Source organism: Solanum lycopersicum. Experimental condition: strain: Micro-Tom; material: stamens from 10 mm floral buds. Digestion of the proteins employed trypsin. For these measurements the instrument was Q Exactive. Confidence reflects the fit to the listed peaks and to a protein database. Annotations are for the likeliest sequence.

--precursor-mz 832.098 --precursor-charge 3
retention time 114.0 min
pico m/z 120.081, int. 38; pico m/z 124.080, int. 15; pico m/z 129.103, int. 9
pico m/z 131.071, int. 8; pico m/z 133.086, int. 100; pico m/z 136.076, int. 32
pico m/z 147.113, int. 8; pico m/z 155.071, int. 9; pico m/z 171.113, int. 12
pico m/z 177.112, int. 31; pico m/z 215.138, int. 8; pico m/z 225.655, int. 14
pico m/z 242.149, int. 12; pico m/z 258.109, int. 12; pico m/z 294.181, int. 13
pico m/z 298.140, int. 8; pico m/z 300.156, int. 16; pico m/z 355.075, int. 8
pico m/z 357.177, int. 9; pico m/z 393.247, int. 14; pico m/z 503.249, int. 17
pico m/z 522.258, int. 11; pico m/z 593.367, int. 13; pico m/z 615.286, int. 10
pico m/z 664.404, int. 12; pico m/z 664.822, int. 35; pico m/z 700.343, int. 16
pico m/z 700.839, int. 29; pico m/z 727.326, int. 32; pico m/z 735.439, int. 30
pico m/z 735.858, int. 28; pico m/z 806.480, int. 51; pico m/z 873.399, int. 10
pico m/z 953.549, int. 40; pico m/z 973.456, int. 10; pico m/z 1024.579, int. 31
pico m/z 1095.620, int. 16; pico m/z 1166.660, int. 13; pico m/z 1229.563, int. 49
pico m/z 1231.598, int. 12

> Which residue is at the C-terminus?
Lysine (K)

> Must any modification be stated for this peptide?
No, there is none to report.

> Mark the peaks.
m/z 147.113: y1
m/z 294.181: y2
m/z 393.247: y3
m/z 593.367: y5
m/z 664.404: y6
m/z 735.439: y7
m/z 806.480: y8
m/z 953.549: y9
m/z 1024.579: y10
m/z 1095.620: y11
m/z 1166.660: y12
m/z 215.138: b2
m/z 503.249: b5
m/z 873.399: b9
m/z 1229.563: b13
m/z 129.103: y1-H2O
m/z 727.326: b8-NH3
m/z 171.113: internal VA
m/z 242.149: internal VAA
m/z 258.109: internal AAD
m/z 300.156: internal EVA
m/z 357.177: internal VAAD
m/z 120.081: immonium F

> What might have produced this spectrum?
ITSNSPGSEVAADVAAAFAAASIVFK (firm)

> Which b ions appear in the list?
b2, b5, b9 and b13.

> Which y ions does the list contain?
y1, y2, y3, y5, y6, y7, y8, y9, y10, y11 and y12.